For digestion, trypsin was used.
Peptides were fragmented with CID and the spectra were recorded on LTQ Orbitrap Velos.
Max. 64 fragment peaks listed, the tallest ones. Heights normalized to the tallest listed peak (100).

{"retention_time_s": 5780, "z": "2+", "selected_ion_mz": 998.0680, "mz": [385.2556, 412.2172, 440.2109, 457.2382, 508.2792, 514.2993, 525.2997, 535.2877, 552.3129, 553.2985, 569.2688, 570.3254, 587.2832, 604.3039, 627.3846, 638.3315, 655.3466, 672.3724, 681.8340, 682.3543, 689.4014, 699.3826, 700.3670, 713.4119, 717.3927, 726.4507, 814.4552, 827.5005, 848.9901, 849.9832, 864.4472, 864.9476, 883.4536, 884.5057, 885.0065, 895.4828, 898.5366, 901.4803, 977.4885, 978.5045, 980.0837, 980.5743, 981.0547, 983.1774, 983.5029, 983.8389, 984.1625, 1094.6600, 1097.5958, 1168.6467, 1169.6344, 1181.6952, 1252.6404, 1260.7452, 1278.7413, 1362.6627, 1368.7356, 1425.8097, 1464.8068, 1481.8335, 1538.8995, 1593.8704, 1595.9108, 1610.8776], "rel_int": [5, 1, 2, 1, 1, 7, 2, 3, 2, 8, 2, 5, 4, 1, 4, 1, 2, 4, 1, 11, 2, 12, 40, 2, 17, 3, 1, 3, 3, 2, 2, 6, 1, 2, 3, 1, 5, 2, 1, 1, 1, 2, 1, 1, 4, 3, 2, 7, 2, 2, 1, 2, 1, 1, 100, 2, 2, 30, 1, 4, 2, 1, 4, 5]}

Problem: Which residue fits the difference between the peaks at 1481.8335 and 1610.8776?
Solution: The step is 129.0441; glutamate (E) has residue mass 129.0426 and matches it.

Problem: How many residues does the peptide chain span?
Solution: Peptide length = 19 residues.

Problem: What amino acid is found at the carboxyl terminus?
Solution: Residue: arginine (R).

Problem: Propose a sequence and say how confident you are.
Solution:
* LNATGLFPSPVATVIEPLR, probability 99%

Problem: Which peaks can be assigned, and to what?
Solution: 385.2556: y3; 440.2109: b5-17; 457.2382: b5; 514.2993: y4; 552.3129: b6-18; 553.2985: b6-17; 570.3254: b6; 627.3846: y5; 689.4014: a7; 699.3826: b7-18; 700.3670: b7-17; 713.4119: y13^2+; 717.3927: b7; 726.4507: y6; 814.4552: b8; 827.5005: y7; 848.9901: y16^2+; 884.5057: y17^2+; 885.0065: y17^2+ isotope; 898.5366: y8; 901.4803: b9; 980.5743: y9-17; 1094.6600: y10; 1097.5958: b11; 1168.6467: b12; 1181.6952: y11; 1260.7452: y12-18; 1278.7413: y12; 1425.8097: y13; 1464.8068: b15-17; 1481.8335: b15; 1538.8995: y14; 1593.8704: b16-17; 1595.9108: y15; 1610.8776: b16